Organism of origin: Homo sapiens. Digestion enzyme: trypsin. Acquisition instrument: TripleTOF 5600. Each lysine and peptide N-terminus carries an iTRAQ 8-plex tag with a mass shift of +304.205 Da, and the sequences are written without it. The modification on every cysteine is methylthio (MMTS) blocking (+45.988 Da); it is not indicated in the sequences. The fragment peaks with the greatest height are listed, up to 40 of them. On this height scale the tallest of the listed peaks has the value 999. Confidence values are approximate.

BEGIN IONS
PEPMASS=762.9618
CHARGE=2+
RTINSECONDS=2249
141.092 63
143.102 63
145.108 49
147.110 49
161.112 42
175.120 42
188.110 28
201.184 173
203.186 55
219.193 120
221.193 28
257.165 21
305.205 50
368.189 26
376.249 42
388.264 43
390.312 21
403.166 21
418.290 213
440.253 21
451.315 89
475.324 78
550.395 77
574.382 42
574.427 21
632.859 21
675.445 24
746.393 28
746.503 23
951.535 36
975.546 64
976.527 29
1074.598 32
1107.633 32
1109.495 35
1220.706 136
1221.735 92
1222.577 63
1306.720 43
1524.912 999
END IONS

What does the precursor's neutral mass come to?
1523.909 Da, from (m/z − 1.00728) × 2.

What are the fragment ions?
y(1) 451.315, y(2) 550.395, y(6) 951.535, y(8) 1107.633, b(1) 418.290, b(2) 475.324, b(3) 574.382, b(4) 675.445, b(7) 975.546, b(8) 1074.598, parent 1524.912

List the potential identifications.
  LGVTANDVK: 0.99

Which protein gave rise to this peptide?
Malate dehydrogenase, cytoplasmic (MDH1, P40925), residues 171 to 179.

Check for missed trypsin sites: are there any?
Missed sites: 0.

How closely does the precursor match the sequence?
m/z (calc) = 762.9639; error = -2.8 ppm.

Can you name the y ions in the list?
y1, y2, y6 and y8.